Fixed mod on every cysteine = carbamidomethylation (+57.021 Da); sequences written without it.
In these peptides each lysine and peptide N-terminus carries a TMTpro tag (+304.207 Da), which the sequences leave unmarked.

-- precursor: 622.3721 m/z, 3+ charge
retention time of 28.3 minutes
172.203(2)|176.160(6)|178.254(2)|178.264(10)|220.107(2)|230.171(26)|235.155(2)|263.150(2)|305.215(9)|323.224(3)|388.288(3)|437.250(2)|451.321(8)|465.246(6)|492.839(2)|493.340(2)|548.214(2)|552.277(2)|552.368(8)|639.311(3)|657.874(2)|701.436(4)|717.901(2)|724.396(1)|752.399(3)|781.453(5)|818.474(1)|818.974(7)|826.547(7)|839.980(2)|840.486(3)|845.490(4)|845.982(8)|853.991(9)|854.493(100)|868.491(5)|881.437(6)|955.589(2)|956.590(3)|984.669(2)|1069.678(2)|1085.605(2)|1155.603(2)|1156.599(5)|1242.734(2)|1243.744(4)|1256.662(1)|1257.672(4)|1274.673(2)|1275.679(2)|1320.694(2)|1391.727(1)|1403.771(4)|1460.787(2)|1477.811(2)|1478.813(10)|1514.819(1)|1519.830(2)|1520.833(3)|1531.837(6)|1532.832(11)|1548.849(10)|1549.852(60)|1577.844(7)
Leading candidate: CSSLEKTK
Probability: 90%
Mods: only the fixed ones; Elemental formula: C62[13C]21H144N14[15N]6O24S; Theoretical neutral mass: 1864.0910 Da; Error: +1.9 ppm; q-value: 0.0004
Marked peaks: y1 (451.32), y2 (552.37), y3 (984.67), y3++ (492.84), b1 (465.25), b2 (552.28), b3 (639.31), b4 (752.40), b5 (881.44), a1 (437.25), a4 (724.40), whole tag (305.22)

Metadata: The sample was sourced from Mus musculus. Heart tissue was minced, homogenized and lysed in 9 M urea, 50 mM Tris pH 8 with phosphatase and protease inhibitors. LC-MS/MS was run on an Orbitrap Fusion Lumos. Experimental condition: material: heart. Cleaved with trypsin. MS instrument: Orbitrap Fusion Lumos | fragmentation: HCD.